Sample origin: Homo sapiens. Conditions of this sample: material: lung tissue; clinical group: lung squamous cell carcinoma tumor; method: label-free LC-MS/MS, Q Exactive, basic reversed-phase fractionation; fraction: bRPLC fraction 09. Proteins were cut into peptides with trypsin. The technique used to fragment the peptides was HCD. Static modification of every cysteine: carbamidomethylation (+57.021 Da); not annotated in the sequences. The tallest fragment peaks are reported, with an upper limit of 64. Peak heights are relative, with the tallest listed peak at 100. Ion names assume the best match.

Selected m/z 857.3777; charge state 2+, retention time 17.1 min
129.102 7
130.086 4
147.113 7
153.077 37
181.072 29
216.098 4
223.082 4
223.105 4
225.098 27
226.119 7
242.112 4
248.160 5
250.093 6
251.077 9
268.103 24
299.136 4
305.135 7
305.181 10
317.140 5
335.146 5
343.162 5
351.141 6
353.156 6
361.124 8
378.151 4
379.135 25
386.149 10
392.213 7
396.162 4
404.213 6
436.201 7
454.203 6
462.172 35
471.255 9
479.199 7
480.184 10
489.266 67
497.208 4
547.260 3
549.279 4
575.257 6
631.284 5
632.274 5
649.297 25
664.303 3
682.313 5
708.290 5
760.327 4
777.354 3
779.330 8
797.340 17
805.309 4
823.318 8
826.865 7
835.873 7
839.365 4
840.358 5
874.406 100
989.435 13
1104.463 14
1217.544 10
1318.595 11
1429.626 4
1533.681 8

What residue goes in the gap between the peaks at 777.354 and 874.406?
The spacing of 97.052 matches proline (P), whose residue mass is 97.053.

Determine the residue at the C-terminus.
The residue is lysine (K).

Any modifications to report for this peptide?
Yes, it is modified: carbamylation on the N-terminus.

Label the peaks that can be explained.
147.11 = y1 +K; 248.16 = y2 +T; 305.18 = y3 +G; 392.21 = y4 +S; 489.27 = y5 +P; 649.30 = y6 +C; 777.35 = y7 +Q; 874.41 = y8 +P; 989.44 = y9 +D; 1104.46 = y10 +D; 1217.54 = y11 +I; 1318.60 = y12 +T; 1533.68 = y14 +SQ; 181.07 = b1 +[+43.0058]-H; 268.10 = b2 +S; 396.16 = b3 +Q; 497.21 = b4 +T; 129.10 = y1-H2O; 130.09 = y1-NH3; 471.26 = y5-H2O; 631.28 = y6-H2O; 632.27 = y6-NH3; 760.33 = y7-NH3; 1429.63 = y13-NH3; 250.09 = b2-H2O; 378.15 = b3-H2O; 379.14 = b3-NH3; 479.20 = b4-H2O; 480.18 = b4-NH3; 708.29 = b6-NH3; 823.32 = b7-NH3; 153.08 = a1; 216.10 = int SQ; 226.12 = int PQ; 242.11 = int PSG; 343.16 = int PSGT; 386.15 = int PQC

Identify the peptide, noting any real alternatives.
[+43.0058]-HSQTIDDPQCPSGTK [99%]

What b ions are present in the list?
b1, b2, b3 and b4.

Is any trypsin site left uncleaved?
No site was missed.

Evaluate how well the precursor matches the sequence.
Theoretical m/z = 857.3785, thus error = -0.9 ppm.

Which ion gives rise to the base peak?
The ion observed at m/z 874.406 is y8. It represents the last 8 residues (PQCPSGTK), charge 1+.